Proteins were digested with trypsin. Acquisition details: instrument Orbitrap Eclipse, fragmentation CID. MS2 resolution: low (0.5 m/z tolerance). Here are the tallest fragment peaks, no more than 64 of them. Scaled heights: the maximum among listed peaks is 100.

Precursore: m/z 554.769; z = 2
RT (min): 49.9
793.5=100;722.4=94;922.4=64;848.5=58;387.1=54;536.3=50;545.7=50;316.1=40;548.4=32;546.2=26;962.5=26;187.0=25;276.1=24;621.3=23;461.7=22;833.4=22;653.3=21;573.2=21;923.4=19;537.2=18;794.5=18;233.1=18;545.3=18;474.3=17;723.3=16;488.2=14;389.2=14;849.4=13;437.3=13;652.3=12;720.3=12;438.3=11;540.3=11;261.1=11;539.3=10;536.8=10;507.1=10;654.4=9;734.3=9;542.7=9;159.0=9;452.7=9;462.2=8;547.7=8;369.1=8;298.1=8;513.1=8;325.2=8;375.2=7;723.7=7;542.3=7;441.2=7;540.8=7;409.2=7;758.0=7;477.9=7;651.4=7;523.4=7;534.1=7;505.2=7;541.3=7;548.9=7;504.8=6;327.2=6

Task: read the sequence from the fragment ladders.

In neutral form, the 2+ precursor at m/z 554.769 has a mass of 1107.523 Da.

y series, read from the C-terminus, starting from water plus a proton (19.018):
y2 276.1: +257.1 = possibly A + W, or C(+57.02) + P, or E + K/Q, or R + T
y3 389.2: +113.1 = L/I
y4 536.3: +147.1 = F
y5 722.4: +186.1 = W
y6 793.5: +71.1 = A
y7 922.4: +128.9 = E
What remains between the final y ion and the whole peptide (MH+)? 186.1 = possibly W, or A + D, or E + G, or S + V

Reading the b ions from the N-terminus, with a proton (1.007) as the start:
b ion 187.0: +186.0 = possibly W, or A + D, or E + G, or S + V
b ion 316.1: +129.1 = E
b ion 387.1: +71.0 = A
b ion 573.2: +186.1 = W
b ion 720.3: +147.1 = F
b ion 833.4: +113.1 = L/I
b ion 962.5: +129.1 = E
MH+ - H2O - last b ion: 128.0 = K/Q

Putting the steps together: {186.0}EAWFLE(K/Q). This is not a full sequence. Leu and Ile weigh the same, so both are written L.

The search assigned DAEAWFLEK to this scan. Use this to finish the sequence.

Gap 186.0 -> DA (186.064)
Peptide mass: 1107.524 Da (calculated).

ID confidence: 90%
Competing matches: DAEAWFIEK	5%
What each peak is for the leading candidate: 187.0 is b2, 276.1 is y2, 298.1 is b3-H2O, 316.1 is b3, 369.1 is b4-H2O, 387.1 is b4, 389.2 is y3, 461.7 is y7^2, 536.3 is y4, 545.7 is prec-H2O^2, 573.2 is b5, 720.3 is b6, 722.4 is y5, 723.3 is y5 13C, 793.5 is y6, 794.5 is y6 13C, 833.4 is b7, 922.4 is y7, 923.4 is y7 13C, 962.5 is b8